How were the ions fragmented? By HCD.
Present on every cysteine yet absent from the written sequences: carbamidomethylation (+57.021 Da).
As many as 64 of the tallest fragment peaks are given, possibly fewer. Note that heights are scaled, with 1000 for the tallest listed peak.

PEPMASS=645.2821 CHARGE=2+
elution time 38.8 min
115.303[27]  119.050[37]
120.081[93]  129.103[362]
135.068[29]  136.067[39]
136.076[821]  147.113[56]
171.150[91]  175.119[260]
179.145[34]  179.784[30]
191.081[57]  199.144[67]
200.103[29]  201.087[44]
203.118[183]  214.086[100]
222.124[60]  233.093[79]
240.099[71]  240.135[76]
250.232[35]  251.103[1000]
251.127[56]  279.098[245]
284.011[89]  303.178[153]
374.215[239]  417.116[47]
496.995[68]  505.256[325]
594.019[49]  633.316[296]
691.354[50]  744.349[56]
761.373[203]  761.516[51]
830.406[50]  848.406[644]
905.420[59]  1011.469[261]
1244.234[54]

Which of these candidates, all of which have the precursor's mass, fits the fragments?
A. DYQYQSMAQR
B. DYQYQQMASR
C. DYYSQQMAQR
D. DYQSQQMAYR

DYYSQQMAQR, listed as C. Matched fragment ions of the b and y series: 6 for A, 3 for B, 9 for C and 3 for D.

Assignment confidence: confident, 99%
Peak assignments: a2 = 251.103, Y immonium = 136.076, y7 = 848.406, y4 = 505.256, y5 = 633.316, y8 = 1011.469, y1 = 175.119, b2 = 279.098, y3 = 374.215, y6 = 761.373, y2 = 303.178, y6-NH3 = 744.349, internal AQ = 200.103